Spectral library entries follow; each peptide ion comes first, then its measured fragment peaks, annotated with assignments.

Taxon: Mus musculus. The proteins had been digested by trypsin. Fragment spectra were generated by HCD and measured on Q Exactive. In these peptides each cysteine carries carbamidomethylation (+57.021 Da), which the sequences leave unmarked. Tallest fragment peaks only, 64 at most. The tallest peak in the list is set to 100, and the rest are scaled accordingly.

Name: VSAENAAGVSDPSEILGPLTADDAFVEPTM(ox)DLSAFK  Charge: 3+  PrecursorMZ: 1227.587
268.165	9	LGP internal
294.180	28	y2
296.122	11	?
302.099	10	ADD internal
302.874	23	?
302.893	11	?
365.217	12	y3
403.144	11	TADD internal
427.218	14	PSEI internal
452.249	27	y4
461.168	17	PTM(ox)D internal
473.197	10	?
498.252	11	PLTAD internal
513.253	8	y9²⁺
540.303	11	PSEIL internal
544.235	16	?
555.240	18	b6-NH3
565.333	15	y5
572.268	16	b6
574.254	9	PTM(ox)DL internal
613.281	18	PLTADD internal
626.272	9	b7-NH3
629.275	13	?
643.299	9	b7
675.299	9	?
680.358	13	y6
682.310	13	b8-H2O
683.298	25	b8-NH3
684.315	11	?
700.324	17	b8
741.342	12	?
742.353	14	?
781.379	10	b9-H2O
782.367	12	b9-NH3
799.392	41	b9
886.423	12	b10
961.495	60	y9-CH4SO
1001.452	21	b11
1007.487	10	y9-H2O
1025.494	100	y9
1027.489	15	?
1072.525	15	?
1090.541	26	y10-CH4SO
1136.524	19	y10-H2O
1137.528	25	y10-H2O 13C
1154.539	70	y10
1189.607	19	y11-CH4SO
1253.608	38	y11
1254.609	43	y11 13C
1314.576	12	b14
1336.673	13	y12-CH4SO
1400.673	23	y12
1401.672	23	y12 13C
1427.663	12	b15
1472.708	15	?
1523.727	16	b16-NH3
1587.737	12	?
1591.747	9	?
1638.778	8	y32-H2O²⁺
1702.764	16	?
1772.787	9	y16
1773.799	15	y16 13C
2076.998	10	b22-H2O
2142.010	11	?
Probability: 0.99

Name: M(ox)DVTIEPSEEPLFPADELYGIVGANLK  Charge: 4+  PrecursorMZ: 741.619
211.143	33	PL internal
216.098	7	?
228.133	9	NL internal
243.108	17	GAN internal
249.160	8	?
259.169	15	?
260.196	12	y2
263.068	19	b2
284.123	34	PAD internal
294.181	13	?
296.122	15	EPS-H2O internal
302.879	40	?
314.133	10	EPS internal
340.185	8	IEP internal
358.212	15	PLF internal
362.136	39	b3
374.239	10	y3
385.171	13	?
413.166	58	PADE internal
420.646	7	?
425.169	8	?
443.175	40	EPSE internal
445.173	26	b4-H2O
445.275	15	y4
455.262	9	PLFP internal
463.186	14	b4
473.146	8	?
502.297	72	y5
512.009	8	?
523.091	8	?
526.250	20	PADEL internal
558.259	23	b5-H2O
576.268	18	b5
584.335	8	y6-NH3
601.315	11	?
601.365	90	y6
638.312	8	?
641.321	13	?
653.309	9	PSEEPL internal
677.314	12	a6
686.712	18	?
687.297	21	b6-H2O
689.310	11	PADELY internal
695.674	8	?
705.310	36	b6
714.447	18	y7
730.397	10	y14²⁺
746.334	13	?
770.365	21	?
771.470	100	y8
800.378	18	?
871.385	11	b8-H2O
883.453	13	?
934.533	50	y9
1104.537	8	?
1129.476	9	b10-H2O
1147.477	21	b10
1184.673	8	?
1362.726	9	y13
1459.765	21	y14
1488.678	8	?
1504.688	11	b13
1644.226	8	?
2528.347	8	?
Probability: 0.99

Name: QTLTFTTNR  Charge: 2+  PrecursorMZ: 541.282
84.045	22	Q-NH3 immonium
84.081	29	?
86.097	100	L/I immonium
87.056	11	N immonium
88.039	21	?
101.071	15	a1
102.055	15	?
104.107	8	?
105.066	6	?
110.071	12	?
120.080	14	F immonium
127.086	5	?
129.065	5	?
129.102	36	?
130.086	18	?
136.075	12	?
138.054	18	?
141.102	12	?
147.112	21	?
155.081	10	?
155.117	14	?
173.128	55	?
175.118	18	y1
183.112	13	?
184.107	9	?
185.092	8	?
185.164	5	?
194.092	5	?
200.138	75	?
201.123	12	?
205.441	27	?
205.453	5	?
212.102	15	b2-H2O
215.139	6	?
219.079	5	?
228.134	13	?
230.113	5	b2
240.097	7	?
258.107	9	?
275.207	6	?
310.176	8	?
325.186	8	b3-H2O
353.180	8	?
397.207	10	?
409.207	6	?
484.239	15	?
491.257	12	y4
505.271	12	?
509.766	7	?
532.280	6	p-H2O²⁺
597.323	8	?
638.323	18	y5
652.339	17	?
675.338	4	b6-NH3
708.352	6	?
725.380	6	?
739.371	16	y6
767.366	7	?
800.450	5	?
836.413	6	?
852.455	14	y7
854.423	26	?
881.408	16	?
977.489	8	?
Probability: 0.99